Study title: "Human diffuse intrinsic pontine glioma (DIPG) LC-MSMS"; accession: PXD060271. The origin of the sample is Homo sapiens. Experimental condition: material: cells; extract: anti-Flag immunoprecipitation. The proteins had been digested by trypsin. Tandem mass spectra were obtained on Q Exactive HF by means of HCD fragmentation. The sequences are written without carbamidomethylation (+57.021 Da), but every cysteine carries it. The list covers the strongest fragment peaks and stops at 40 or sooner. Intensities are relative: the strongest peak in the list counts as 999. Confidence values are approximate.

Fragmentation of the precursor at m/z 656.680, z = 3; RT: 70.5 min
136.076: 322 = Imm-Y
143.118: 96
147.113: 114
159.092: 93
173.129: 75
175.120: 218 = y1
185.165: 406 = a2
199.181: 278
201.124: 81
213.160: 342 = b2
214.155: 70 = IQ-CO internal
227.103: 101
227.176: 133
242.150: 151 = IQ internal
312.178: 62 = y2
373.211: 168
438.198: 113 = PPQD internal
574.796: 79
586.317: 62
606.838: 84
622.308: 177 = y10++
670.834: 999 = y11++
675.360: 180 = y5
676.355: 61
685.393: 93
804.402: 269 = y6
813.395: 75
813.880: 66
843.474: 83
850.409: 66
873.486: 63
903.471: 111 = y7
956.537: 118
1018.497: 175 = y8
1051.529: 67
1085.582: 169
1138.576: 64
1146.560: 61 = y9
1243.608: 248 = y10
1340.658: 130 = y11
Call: LVIQSSPPQDVESYIHR, firm
Modified residues: none
Formula: C87H138N24O28
Calculated mass: 1967.0112 Da
Intensity explained: 64%
Bonds covered: 10 of 16
Termini: one end was not made by the enzyme
Residues the ladder does not order: L1-V2, I3-S6, S13-I15